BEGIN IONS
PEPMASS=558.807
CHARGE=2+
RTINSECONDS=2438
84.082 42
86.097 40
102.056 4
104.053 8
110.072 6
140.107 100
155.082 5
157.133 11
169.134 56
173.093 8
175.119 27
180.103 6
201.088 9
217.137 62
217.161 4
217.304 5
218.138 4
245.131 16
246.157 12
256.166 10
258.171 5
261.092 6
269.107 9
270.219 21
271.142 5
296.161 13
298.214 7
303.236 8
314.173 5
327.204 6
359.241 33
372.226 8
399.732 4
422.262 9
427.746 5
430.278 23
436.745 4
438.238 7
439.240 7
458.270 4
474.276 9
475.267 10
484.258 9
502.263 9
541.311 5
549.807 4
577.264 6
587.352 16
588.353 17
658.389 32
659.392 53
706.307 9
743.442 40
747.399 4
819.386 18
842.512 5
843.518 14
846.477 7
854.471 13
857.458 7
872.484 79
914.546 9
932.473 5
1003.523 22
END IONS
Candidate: LMEK(+56.03)EK(+56.03)AR 90%
PTMs: propionylation on K4 and propionylation on K6
Calculated monoisotopic mass: 1115.6009 Da
Intensity explained: 38%
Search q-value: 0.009
Taxon: Homo sapiens
Precursor neutral mass: 1115.599 Da
Order not shown by the fragments: K4-E5
Interpreted peaks: 86.10 = Imm-L/I; 102.06 = Imm-E; 104.05 = Imm-M; 175.12 = y1; 217.14 = a2; 218.14 = a2 iso1; 245.13 = b2; 246.16 = y2; 271.14 = b4-NH3++; 372.23 = y5++; 427.75 = y6-H2O++; 430.28 = y3; 436.75 = y6++; 502.26 = y7++; 541.31 = y4-H2O; 549.81 = precursor-H2O++; 743.44 = y5; 854.47 = y6-H2O; 872.48 = y6; 1003.52 = y7

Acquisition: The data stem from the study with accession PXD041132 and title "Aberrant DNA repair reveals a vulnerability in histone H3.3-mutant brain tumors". Taxonomy: Homo sapiens. Proteolytic enzyme: trypsin. The peptide ions were fragmented by HCD; the mass spectrometer was Q Exactive HF.